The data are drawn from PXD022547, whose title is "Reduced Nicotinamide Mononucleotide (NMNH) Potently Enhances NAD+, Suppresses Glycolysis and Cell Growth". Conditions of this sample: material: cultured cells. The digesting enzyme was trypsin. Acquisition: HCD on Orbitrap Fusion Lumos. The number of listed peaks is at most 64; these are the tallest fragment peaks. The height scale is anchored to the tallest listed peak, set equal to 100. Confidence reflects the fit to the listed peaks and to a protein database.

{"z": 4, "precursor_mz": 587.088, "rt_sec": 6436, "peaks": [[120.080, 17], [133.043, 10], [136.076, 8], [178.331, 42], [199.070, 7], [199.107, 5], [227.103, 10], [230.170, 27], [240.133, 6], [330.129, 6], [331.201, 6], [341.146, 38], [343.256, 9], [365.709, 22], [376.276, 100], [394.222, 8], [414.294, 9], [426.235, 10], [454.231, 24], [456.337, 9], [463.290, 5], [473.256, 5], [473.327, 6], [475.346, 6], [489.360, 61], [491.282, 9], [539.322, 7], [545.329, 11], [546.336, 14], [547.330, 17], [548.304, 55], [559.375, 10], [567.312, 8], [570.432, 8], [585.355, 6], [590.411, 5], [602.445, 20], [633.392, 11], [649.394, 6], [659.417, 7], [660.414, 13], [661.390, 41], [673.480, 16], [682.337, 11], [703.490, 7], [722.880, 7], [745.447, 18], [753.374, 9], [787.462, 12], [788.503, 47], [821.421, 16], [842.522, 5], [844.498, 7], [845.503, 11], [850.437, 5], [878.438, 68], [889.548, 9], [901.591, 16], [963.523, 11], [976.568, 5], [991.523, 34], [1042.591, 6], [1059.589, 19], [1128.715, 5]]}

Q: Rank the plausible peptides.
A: [TMT6plex]-GGFGLC[Carbamidomethyl]GIPENLIDALLK[TMT6plex] (confident)

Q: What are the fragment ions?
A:
376.276 → y1
878.438 → b7
489.360 → y2
548.304 → b4
788.503 → y5
661.390 → b5
341.146 → int(PEN)
991.523 → b8
230.170 → tag ion
454.231 → int(IPEN)
602.445 → y3
120.080 → Imm-F
821.421 → b6
901.591 → y6
673.480 → y4
963.523 → a8
633.392 → a5
682.337 → int(PENLID)
133.043 → Imm-C(cam)
227.103 → int(PE)
491.282 → b3
567.312 → int(PENLI)
1128.715 → y8
199.107 → int(PE-28)
463.290 → a3